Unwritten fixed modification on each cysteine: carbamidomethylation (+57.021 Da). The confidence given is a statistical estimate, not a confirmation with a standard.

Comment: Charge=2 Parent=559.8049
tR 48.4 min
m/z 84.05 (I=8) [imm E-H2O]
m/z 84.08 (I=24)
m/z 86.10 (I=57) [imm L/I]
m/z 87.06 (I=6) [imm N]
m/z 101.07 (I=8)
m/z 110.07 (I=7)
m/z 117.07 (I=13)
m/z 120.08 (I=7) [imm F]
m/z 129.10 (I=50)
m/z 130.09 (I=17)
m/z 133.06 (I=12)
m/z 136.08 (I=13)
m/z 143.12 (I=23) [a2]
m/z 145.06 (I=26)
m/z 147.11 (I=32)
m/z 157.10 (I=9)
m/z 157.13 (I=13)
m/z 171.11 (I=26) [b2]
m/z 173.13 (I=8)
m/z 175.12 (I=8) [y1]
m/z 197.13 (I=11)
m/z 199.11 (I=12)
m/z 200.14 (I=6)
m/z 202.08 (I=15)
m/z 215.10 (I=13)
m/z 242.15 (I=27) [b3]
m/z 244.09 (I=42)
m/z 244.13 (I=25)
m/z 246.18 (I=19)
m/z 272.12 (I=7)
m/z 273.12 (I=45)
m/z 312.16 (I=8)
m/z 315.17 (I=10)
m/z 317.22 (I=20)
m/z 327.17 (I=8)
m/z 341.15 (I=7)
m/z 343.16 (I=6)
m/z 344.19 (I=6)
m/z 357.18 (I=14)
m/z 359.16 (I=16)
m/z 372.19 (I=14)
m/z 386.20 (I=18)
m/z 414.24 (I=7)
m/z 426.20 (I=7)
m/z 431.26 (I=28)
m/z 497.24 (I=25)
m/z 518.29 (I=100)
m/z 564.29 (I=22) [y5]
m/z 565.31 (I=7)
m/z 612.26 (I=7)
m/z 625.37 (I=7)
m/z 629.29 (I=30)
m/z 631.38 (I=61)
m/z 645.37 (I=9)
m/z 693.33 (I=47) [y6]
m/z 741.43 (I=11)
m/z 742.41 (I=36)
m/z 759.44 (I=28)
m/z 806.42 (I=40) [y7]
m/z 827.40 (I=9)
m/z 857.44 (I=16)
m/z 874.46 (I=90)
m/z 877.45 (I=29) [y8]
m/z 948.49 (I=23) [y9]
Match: GLAALEANGFR
ID confidence: 0.99
Molecular formula: C49H79N15O15; Precursor mass error: +6.5 ppm; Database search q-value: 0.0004; Order not shown by the fragments: G1-L2, A7-F10

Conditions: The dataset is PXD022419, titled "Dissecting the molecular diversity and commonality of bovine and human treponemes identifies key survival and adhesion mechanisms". Conditions of this sample: organism: Treponema phagedenis; material: cell pellet. Protease: trypsin. Note that the instrument was Q Exactive.